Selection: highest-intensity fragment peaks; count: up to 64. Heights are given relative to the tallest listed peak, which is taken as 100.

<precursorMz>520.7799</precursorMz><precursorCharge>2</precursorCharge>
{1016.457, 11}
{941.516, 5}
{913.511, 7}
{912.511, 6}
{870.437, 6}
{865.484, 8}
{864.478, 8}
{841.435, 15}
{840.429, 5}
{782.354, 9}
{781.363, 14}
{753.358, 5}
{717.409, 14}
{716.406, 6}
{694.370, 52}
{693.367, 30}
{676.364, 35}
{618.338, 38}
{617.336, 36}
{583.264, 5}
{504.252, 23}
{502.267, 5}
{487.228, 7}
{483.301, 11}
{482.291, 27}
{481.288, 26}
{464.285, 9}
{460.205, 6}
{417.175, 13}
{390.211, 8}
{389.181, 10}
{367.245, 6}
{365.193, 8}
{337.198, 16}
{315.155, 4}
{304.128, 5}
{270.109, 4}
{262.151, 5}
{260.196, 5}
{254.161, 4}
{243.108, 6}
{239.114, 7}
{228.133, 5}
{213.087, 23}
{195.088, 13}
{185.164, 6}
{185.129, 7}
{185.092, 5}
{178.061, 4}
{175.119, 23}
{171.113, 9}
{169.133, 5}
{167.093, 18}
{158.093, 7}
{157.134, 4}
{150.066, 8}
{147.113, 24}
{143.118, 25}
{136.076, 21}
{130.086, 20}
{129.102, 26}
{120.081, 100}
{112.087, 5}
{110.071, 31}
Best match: GIGHPDGFIK (secure, 99%)
Elemental formula: C48H73N13O13
Theoretical neutral mass: 1039.5451 Da
Cleavages seen: 6 of 9
Protein: Dihydrolipoyl dehydrogenase (lpdA2, Q1LFJ3)
Organism: Cupriavidus metallidurans
Peptide ends: one end was not made by the enzyme
Peak labels:
{1016.457, 11} n/a
{941.516, 5} n/a
{913.511, 7} n/a
{912.511, 6} n/a
{870.437, 6} y8
{865.484, 8} n/a
{864.478, 8} n/a
{841.435, 15} n/a
{840.429, 5} n/a
{782.354, 9} n/a
{781.363, 14} b8
{753.358, 5} n/a
{717.409, 14} n/a
{716.406, 6} n/a
{694.370, 52} n/a
{693.367, 30} n/a
{676.364, 35} y6
{618.338, 38} n/a
{617.336, 36} n/a
{583.264, 5} n/a
{504.252, 23} n/a
{502.267, 5} n/a
{487.228, 7} n/a
{483.301, 11} n/a
{482.291, 27} n/a
{481.288, 26} n/a
{464.285, 9} y4
{460.205, 6} n/a
{417.175, 13} PDGF internal
{390.211, 8} n/a
{389.181, 10} n/a
{367.245, 6} n/a
{365.193, 8} b4
{337.198, 16} a4
{315.155, 4} n/a
{304.128, 5} n/a
{270.109, 4} PDG internal
{262.151, 5} n/a
{260.196, 5} y2
{254.161, 4} n/a
{243.108, 6} n/a
{239.114, 7} n/a
{228.133, 5} b3
{213.087, 23} n/a
{195.088, 13} n/a
{185.164, 6} n/a
{185.129, 7} n/a
{185.092, 5} n/a
{178.061, 4} n/a
{175.119, 23} n/a
{171.113, 9} b2
{169.133, 5} n/a
{167.093, 18} n/a
{158.093, 7} n/a
{157.134, 4} n/a
{150.066, 8} n/a
{147.113, 24} y1
{143.118, 25} a2
{136.076, 21} n/a
{130.086, 20} y1-17
{129.102, 26} y1-18
{120.081, 100} Imm-F
{112.087, 5} n/a
{110.071, 31} Imm-H

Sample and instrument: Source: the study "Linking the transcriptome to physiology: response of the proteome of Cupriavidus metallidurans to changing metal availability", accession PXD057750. Species sampled: Cupriavidus metallidurans CH34. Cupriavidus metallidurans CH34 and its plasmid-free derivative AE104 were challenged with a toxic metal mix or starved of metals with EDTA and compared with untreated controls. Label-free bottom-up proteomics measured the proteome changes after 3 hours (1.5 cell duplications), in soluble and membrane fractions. Sample conditions: medium: Tris-buffered mineral salt medium with sodium gluconate. Protease used: trypsin. These are HCD spectra acquired on Orbitrap Exploris 480.